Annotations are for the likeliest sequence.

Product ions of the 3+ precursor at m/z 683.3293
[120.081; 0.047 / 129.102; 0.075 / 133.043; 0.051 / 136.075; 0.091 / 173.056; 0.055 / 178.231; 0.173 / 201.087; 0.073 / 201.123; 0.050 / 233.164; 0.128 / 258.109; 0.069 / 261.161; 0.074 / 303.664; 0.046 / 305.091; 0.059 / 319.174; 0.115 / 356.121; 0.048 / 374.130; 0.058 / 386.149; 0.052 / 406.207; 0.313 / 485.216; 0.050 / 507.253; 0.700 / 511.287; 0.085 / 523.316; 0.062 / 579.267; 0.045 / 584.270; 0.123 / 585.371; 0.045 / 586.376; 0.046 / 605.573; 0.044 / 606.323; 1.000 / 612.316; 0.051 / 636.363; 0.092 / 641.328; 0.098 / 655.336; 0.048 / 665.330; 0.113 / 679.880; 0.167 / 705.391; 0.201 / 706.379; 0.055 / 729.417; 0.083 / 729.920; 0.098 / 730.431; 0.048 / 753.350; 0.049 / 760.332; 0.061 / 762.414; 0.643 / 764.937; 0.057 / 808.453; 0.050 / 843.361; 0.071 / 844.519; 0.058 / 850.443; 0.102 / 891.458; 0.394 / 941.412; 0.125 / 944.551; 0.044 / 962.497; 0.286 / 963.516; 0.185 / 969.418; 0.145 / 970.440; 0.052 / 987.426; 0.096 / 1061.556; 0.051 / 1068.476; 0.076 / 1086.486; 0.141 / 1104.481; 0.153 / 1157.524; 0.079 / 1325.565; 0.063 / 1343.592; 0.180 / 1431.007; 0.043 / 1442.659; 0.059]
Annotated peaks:
319.174: y3
406.207: y4
507.253: y5
606.323: y6
303.664: y6^2
705.391: y7
762.414: y8
891.458: y9
962.497: y10
1061.556: y11
173.056: b2
374.130: b5
584.270: b7
843.361: b9
987.426: b11
1086.486: b12
1157.524: b13
1343.592: b15
1442.659: b16
356.121: b5-18
665.330: b8-18
969.418: b11-18
1068.476: b12-18
1325.565: b15-18
201.087: int AE
201.123: int VT
258.109: int AEG
305.091: int C(+57.02)GS
133.043: C(cam) immonium
Sequence: GDSGGPLVC(+57.02)GSVAEGVVTSGSR (confidence 99%)
Mods: carbamidomethylation on C9 | Elemental formula: C82H138N26O33S | Calculated mass: 2046.9640 Da | Error: +1.0 ppm | Neutral mass: 2046.966 Da | Stretches of unproven order: G1-D2, S3-G5, P6-L7, V8-C9, G10-S11, G20-R22

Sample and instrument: Peptides were generated by digestion with trypsin. The spectra come from Orbitrap Fusion Lumos, and fragmentation was by HCD.